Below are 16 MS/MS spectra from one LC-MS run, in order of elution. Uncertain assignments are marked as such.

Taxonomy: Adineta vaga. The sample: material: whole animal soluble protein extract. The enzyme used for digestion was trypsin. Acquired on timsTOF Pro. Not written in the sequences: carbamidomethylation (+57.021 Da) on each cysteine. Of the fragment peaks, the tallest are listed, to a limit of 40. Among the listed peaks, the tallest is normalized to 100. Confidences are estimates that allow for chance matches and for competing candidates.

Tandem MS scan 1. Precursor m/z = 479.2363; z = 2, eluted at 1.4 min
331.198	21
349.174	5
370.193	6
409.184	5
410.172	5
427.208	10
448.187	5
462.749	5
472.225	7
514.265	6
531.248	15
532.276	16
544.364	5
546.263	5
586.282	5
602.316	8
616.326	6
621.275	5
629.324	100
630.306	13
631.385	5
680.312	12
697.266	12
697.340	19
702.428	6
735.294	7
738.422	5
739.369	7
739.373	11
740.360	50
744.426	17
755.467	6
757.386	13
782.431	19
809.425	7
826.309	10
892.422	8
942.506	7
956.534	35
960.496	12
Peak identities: y3 (331.198), y7-H2O(2+) (370.193), y5-H2O (514.265), y5 (532.276), y6 (629.324), y7-H2O (739.373), y7-NH3 (740.360), y7 (757.386)
Peptide matches:
  AEQPSNPSK (90%)
Formula: C39H64N12O16
Precursor error: +1.8 ppm
Measured neutral mass: 956.458 Da

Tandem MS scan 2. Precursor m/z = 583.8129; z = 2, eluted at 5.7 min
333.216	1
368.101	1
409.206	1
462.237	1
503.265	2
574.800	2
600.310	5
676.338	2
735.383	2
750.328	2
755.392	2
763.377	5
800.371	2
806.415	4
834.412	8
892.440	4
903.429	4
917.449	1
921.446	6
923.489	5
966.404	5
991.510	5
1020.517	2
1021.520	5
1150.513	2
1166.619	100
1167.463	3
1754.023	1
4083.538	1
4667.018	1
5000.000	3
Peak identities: y3 (333.216), precursor-H2O(2+) (574.800), b6 (600.310), a7 (735.383), y7 (755.392), b7 (763.377), a8 (806.415), b8 (834.412), b9-H2O (903.429), b9 (921.446), y9 (923.489), b10 (1020.517), precursor (1166.619)
Peptide matches:
  SRPASTYASVK (99%)
Formula: C50H83N15O17
Precursor error: +1.8 ppm
Measured neutral mass: 1165.611 Da

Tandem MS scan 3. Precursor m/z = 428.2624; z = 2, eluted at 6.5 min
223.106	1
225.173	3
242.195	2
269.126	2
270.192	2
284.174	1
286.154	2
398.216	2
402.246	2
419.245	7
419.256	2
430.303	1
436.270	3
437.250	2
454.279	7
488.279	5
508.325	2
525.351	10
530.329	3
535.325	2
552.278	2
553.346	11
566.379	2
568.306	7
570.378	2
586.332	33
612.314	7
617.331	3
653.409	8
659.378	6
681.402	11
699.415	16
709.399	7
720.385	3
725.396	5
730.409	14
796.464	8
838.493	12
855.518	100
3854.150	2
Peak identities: a2 (242.195), b2 (270.192), y2-NH3 (286.154), y3 (402.246), precursor-H2O(2+) (419.256), b4-H2O (436.270), b4-NH3 (437.250), b4 (454.279), a5 (525.351), b5 (553.346), y5 (586.332), a6 (653.409), b6 (681.402), y6 (699.415), precursor (855.518)
Peptide matches:
  RLPSVQR (85%)
Formula: C36H66N14O10
Precursor error: +1.9 ppm
Measured neutral mass: 854.510 Da

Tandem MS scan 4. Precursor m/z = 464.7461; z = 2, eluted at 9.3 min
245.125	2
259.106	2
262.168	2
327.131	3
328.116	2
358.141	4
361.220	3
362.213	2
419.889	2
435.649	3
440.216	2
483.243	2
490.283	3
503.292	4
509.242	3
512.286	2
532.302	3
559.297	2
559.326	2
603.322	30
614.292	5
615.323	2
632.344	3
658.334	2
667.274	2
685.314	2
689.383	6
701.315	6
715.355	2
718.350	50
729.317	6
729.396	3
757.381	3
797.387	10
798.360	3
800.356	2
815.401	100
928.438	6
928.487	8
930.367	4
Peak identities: y2-NH3 (245.125), PDN internal (327.131), b4 (440.216), y5 (603.322), y6-NH3 (701.315), y6 (718.350), y7-H2O (797.387), y7-NH3 (798.360), y7 (815.401), precursor (928.487)
Peptide matches:
  LPDNVQSR (85%)
Formula: C38H65N13O14
Precursor error: +0.3 ppm
Measured neutral mass: 927.478 Da

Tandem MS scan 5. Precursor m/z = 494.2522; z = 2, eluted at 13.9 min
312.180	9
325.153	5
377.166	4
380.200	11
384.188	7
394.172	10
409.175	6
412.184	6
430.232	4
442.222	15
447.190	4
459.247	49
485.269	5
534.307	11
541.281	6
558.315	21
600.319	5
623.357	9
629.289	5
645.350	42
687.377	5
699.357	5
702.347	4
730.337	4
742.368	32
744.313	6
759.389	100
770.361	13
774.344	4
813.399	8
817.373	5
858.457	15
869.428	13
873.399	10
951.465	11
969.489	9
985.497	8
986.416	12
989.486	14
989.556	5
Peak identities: y2 (312.180), b3-H2O (325.153), y6(2+) (380.200), b4-H2O (412.184), y3-NH3 (442.222), y3 (459.247), y4-NH3 (541.281), y4 (558.315), y5 (645.350), y6-NH3 (742.368), y6 (759.389), b7 (813.399), y7 (858.457)
Peptide matches:
  EVNSVFHR (99%)
Formula: C43H66N14O13
Precursor error: -3.6 ppm
Measured neutral mass: 986.490 Da

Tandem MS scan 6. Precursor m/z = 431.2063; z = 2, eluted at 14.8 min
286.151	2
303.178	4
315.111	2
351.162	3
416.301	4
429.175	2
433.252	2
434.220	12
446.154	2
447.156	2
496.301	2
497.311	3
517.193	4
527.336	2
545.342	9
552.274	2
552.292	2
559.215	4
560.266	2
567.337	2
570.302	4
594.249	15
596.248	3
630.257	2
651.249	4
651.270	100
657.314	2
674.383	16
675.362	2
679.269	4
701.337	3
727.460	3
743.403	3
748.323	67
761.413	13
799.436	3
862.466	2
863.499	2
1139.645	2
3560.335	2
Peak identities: y3-NH3 (286.151), y3 (303.178), PGC internal (315.111), y4 (434.220), PGCM internal (446.154), PGCMA internal (517.193), y5 (594.249), y6 (651.270), y7 (748.323)
Peptide matches:
  LPGCMAGR (95%)
Formula: C34H60N12O10S2
Precursor error: -1.9 ppm
Measured neutral mass: 860.398 Da

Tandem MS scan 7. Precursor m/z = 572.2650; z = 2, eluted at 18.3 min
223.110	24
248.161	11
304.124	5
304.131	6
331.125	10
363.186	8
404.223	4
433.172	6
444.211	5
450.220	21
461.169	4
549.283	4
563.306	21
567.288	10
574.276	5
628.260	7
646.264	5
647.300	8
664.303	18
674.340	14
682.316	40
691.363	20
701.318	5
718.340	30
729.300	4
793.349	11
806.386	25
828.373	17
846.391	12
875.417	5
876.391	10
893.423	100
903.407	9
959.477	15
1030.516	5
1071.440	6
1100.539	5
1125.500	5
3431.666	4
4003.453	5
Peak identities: a2 (223.110), y2 (248.161), SDQ internal (331.125), y3 (363.186), SDQL internal (444.211), y4 (450.220), y5 (563.306), y6-NH3 (674.340), y6 (691.363), y7 (806.386), y8-H2O (875.417), y8-NH3 (876.391), y8 (893.423)
Peptide matches:
  SYSDQLSDTK (99%)
Formula: C47H74N12O21
Precursor error: +5.5 ppm
Measured neutral mass: 1142.515 Da

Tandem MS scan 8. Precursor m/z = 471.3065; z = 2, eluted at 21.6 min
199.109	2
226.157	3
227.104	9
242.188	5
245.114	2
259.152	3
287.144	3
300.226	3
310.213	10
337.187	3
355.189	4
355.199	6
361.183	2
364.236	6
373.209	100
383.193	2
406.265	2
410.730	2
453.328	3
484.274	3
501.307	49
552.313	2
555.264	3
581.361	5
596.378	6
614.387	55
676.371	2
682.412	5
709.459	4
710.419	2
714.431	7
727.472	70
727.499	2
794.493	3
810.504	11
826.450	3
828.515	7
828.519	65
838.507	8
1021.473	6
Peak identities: PE-CO internal (199.109), KP internal (226.157), PE internal (227.104), LK internal (242.188), a3 (300.226), b3-H2O (310.213), y3-H2O (355.199), y6(2+) (364.236), y3 (373.209), y4-NH3 (484.274), y4 (501.307), y5-H2O (596.378), y5 (614.387), y6-H2O (709.459), y6 (727.472), y7-H2O (810.504), y7 (828.519)
Peptide matches:
  LTLLKPEK (95%)
Formula: C44H80N10O12
Precursor error: +2.9 ppm
Measured neutral mass: 940.598 Da

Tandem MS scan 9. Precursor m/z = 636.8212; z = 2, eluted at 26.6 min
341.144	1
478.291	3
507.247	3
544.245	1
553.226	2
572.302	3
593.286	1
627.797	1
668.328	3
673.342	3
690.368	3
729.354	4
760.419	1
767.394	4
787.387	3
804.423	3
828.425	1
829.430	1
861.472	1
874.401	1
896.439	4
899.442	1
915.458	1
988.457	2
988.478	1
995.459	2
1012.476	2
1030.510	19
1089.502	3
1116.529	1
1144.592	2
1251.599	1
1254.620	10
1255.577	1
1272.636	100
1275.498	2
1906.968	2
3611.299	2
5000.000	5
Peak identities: PEN internal (341.144), y3 (478.291), y8-NH3(2+) (507.247), PENPD internal (553.226), y9(2+) (572.302), y5-NH3 (673.342), y5 (690.368), y6-NH3 (787.387), y8 (1030.510), precursor (1272.636)
Peptide matches:
  EIPENPDFRR (95%)
Formula: C55H85N17O18
Precursor error: +1.6 ppm
Measured neutral mass: 1271.628 Da
Probable co-eluting peptide: AITCVAEAPEGR, charge 2, m/z 637.32; its peaks: y7 (729.354), y8 (828.425), y9 (988.457), y10 (1089.502)

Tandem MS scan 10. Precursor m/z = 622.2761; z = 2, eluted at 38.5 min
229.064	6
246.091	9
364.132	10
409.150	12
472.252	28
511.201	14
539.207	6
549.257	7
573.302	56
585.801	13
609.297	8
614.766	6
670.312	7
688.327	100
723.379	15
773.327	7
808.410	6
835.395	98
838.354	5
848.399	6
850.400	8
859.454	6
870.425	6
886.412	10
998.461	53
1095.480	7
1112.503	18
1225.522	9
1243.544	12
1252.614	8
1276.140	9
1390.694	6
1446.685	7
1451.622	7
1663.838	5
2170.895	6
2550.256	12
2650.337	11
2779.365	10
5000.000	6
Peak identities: b2-NH3 (229.064), b2 (246.091), b3 (409.150), y4 (472.252), y5 (573.302), y6-H2O (670.312), y6 (688.327), y7 (835.395), y8 (998.461), y9-NH3 (1095.480), y9 (1112.503), precursor (1243.544)
Peptide matches:
  MNYFDTPAER (99%)
Formula: C54H78N14O18S
Precursor error: +3.0 ppm
Measured neutral mass: 1242.538 Da

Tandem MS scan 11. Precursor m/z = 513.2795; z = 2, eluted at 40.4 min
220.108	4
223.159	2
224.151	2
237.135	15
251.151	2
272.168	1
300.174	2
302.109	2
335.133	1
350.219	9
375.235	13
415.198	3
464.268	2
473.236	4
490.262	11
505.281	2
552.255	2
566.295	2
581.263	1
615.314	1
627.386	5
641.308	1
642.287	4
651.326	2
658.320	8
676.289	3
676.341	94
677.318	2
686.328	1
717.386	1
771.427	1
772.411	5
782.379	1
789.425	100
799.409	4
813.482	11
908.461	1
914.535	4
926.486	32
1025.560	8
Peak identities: b2 (237.135), HI internal (251.151), b3 (350.219), y3 (375.235), IWD internal (415.198), y4-NH3 (473.236), y4 (490.262), HIWD internal (552.255), b5 (651.326), y5 (676.341), y6 (789.425), y7 (926.486), precursor (1025.560)
Peptide matches:
  VHIWDLSR (95%)
Formula: C47H72N14O12
Precursor error: -0.9 ppm
Measured neutral mass: 1024.544 Da

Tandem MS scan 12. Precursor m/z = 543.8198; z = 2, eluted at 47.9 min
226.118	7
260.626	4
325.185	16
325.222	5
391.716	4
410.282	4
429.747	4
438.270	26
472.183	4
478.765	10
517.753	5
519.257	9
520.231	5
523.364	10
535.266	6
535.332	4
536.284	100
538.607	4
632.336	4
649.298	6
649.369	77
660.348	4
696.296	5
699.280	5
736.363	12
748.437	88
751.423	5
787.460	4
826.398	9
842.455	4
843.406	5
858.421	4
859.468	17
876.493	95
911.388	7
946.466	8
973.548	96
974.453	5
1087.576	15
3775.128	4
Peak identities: PQ internal (226.118), y5(2+) (325.185), y7-H2O(2+) (429.747), b4 (438.270), y8-NH3(2+) (478.765), y4-NH3 (519.257), y4 (536.284), y5-NH3 (632.336), y5 (649.369), y6 (748.437), y7-NH3 (859.468), y7 (876.493), y8 (973.548)
Peptide matches:
  LPQVLPYTR (95%)
Formula: C51H83N13O13
Precursor error: +1.6 ppm
Measured neutral mass: 1085.625 Da

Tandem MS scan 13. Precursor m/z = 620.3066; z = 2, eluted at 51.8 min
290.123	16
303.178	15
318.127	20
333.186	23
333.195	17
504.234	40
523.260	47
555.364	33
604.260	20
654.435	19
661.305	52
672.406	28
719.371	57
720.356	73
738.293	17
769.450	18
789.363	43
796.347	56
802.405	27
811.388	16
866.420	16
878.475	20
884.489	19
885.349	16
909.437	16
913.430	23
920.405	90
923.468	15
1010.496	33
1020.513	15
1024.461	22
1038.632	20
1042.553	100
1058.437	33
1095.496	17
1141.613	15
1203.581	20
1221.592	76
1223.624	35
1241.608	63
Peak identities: y2 (333.195), y6 (719.371), y8 (923.468), y9 (1010.496)
Peptide matches:
  QTSGFTIGDWK (75%)
Measured neutral mass: 1238.599 Da

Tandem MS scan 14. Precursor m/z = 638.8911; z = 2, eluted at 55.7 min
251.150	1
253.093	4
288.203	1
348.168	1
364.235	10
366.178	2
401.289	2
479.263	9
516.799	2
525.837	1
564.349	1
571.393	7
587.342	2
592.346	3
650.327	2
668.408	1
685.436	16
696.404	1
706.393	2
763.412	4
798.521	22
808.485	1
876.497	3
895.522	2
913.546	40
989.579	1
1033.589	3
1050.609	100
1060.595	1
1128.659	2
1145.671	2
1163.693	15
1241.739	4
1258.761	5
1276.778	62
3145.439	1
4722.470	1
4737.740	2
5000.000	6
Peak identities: b3-H2O (348.168), b3 (366.178), b4 (479.263), a5 (564.349), y5 (571.393), b5 (592.346), y6-NH3 (668.408), y6 (685.436), b6 (706.393), y7 (798.521), y10-H2O (1145.671), y10 (1163.693), precursor (1276.778)
Peptide matches:
  IDHLLNRIILG (95%)
Formula: C58H101N17O15
Precursor error: +1.0 ppm
Measured neutral mass: 1275.768 Da
Probable co-eluting peptide: LLHDLNGIILR, charge 2, m/z 638.89; its peaks: y2 (288.203), b3 (364.235), y3 (401.289), b7 (763.412), b8 (876.497), y8 (913.546), b9 (989.579), y9 (1050.609)

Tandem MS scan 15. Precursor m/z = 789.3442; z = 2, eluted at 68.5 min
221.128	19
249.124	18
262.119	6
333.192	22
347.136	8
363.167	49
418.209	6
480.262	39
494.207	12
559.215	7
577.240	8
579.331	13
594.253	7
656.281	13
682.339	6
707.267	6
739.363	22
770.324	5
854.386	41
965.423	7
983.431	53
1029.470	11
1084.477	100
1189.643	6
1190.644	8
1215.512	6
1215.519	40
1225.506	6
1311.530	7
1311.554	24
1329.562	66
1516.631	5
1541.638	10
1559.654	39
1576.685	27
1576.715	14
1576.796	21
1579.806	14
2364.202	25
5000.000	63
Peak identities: a2 (221.128), b2 (249.124), y2 (333.192), b3 (363.167), y3 (480.262), y10-H2O(2+) (656.281), y9 (1215.519), y10-H2O (1311.554), y10 (1329.562)
Peptide matches:
  TFNM(ox)AEDCIFWK (60%)
  TFNMAEDCIFW(ox)K (5%)
Same sequence; the site is what is uncertain.
Measured neutral mass: 1576.674 Da

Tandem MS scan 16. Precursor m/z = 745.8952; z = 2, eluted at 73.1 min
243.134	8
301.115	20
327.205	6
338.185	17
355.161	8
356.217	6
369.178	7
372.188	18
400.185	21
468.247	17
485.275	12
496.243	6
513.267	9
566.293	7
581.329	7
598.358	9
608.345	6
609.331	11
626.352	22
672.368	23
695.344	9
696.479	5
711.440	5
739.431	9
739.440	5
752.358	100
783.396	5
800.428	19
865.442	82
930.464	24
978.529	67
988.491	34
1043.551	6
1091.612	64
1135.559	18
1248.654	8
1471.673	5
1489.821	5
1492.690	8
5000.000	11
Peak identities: EL internal (243.134), b3 (301.115), NVL internal (327.205), y2 (338.185), a4 (372.188), b4 (400.185), a5 (485.275), b5-NH3 (496.243), b5 (513.267), y4 (566.293), a6 (598.358), b6-H2O (608.345), b6-NH3 (609.331), b6 (626.352), y5 (695.344), a7 (711.440), b7 (739.431), y6 (752.358), y7 (865.442), y8 (978.529), y9 (1091.612)
Peptide matches:
  GENVLLIGELDYR (99%)
Formula: C66H107N17O22
Precursor error: -1.2 ppm
Measured neutral mass: 1489.776 Da